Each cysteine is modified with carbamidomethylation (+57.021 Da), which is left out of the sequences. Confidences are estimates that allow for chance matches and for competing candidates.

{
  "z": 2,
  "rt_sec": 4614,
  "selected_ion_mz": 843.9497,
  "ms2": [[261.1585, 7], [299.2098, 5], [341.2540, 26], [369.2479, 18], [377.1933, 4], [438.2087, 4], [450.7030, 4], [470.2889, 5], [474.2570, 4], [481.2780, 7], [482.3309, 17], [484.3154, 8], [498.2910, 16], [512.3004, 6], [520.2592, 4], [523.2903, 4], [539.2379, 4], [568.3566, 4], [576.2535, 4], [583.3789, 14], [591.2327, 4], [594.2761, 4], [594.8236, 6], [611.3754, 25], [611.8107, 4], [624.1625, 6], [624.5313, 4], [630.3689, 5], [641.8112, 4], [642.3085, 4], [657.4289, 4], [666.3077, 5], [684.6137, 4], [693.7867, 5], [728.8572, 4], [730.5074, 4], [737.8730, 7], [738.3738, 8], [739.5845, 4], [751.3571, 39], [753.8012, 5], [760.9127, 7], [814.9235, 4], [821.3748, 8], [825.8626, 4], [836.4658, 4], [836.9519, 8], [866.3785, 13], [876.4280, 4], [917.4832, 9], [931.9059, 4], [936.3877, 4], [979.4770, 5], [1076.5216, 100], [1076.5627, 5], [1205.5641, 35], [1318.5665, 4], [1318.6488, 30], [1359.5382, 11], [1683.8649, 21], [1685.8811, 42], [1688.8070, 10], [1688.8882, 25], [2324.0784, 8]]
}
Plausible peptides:
1) VIGVLEPLDPENYTK [0.99]
Elemental formula: C77H123N17O25; Cleavages seen: 7 of 14; From protein: Elongation factor G, mitochondrial (GFM1, A0AAA9TGR1); Protein positions: 560-574; Species: Bos taurus; Residues the ladder does not order: V1-I2, G3-V4, P10-K15
Marked peaks: 341.2540 -> a4, 369.2479 -> b4, 482.3309 -> b5, 583.3789 -> a6, 594.2761 -> y10-H2O++, 611.3754 -> b6, 666.3077 -> int. PLDPEN, 737.8730 -> y13++, 738.3738 -> y13++ isotope, 751.3571 -> y6, 866.3785 -> y7, 979.4770 -> y8, 1076.5216 -> y9, 1205.5641 -> y10, 1318.6488 -> y11

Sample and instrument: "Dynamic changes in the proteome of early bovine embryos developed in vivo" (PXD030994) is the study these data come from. Biological source: Bos taurus. Peptides were produced with trypsin as the protease. Spectra were acquired on timsTOF Pro.